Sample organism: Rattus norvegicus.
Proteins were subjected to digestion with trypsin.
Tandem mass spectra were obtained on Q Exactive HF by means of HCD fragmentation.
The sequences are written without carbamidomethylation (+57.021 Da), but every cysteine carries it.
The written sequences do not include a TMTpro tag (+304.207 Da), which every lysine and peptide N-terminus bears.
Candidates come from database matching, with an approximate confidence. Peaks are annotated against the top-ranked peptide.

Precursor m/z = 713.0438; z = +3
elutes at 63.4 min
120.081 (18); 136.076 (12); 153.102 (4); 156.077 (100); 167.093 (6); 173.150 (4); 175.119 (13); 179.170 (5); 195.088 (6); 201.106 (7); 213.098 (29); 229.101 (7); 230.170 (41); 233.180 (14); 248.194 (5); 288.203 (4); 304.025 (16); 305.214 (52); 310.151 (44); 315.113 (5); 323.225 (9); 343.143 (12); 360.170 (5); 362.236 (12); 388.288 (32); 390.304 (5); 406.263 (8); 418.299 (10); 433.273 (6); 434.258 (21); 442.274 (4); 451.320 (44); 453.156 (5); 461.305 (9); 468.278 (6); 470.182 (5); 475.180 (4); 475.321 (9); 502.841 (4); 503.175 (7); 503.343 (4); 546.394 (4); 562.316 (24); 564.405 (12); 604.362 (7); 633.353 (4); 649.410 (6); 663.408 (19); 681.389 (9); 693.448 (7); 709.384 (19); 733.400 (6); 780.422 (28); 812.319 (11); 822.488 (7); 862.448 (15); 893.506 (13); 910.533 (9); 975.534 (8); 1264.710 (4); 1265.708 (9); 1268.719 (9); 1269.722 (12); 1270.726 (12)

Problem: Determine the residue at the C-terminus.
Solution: It is histidine (H).

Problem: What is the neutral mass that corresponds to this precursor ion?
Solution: Using (m/z − 1.00728) × 3, the mass is 2136.110 Da.

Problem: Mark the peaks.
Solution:
156.077 y1+
213.098 y2+
310.151 y3+
470.182 y4+
812.319 y7+
434.258 b1+
562.316 b2+
709.384 b3+
780.422 b4+
893.506 b5+
663.408 b6++
195.088 y2-H2O+
406.263 a1+
681.389 a3+
201.106 PM-CO internal
229.101 PM internal
315.113 CPG internal
343.143 PMN internal
503.175 PMNC internal
546.394 LK internal
120.081 Imm-F
305.214 cleaved tag

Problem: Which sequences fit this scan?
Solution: EQFALKPMNCPGH
Posterior probability: 99%

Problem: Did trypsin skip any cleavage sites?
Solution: It has none.

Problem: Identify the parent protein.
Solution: Threonine--tRNA ligase 1, cytoplasmic (Tars1, Q5XHY5), residues 376 to 388 (not unique: other genes encoding it, 1).

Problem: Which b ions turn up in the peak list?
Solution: b1, b2, b3, b4, b5 and b6.

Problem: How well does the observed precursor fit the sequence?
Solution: Compared with the calculated m/z (713.0441), the error amounts to -0.5 ppm.